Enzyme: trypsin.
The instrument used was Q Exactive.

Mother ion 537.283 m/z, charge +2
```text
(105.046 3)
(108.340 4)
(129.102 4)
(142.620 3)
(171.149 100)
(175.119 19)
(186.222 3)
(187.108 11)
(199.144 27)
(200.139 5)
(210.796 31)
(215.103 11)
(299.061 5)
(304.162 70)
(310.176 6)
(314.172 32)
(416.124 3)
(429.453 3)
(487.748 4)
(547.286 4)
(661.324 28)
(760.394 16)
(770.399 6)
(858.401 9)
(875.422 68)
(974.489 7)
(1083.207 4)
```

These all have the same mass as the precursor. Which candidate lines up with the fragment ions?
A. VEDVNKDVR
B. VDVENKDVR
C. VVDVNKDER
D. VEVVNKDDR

C
Matching b and y ions: 3 for A, 6 for B, 11 for C and 3 for D.

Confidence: secure
Peak annotations:
  175.119 y1
  304.162 y2
  547.286 y4
  661.324 y5
  760.394 y6
  875.422 y7
  974.489 y8
  487.748 y8^2
  199.144 b2
  314.172 b3
  770.399 b7
  858.401 y7-NH3
  171.149 a2
  187.108 internal VD-CO
  215.103 internal VD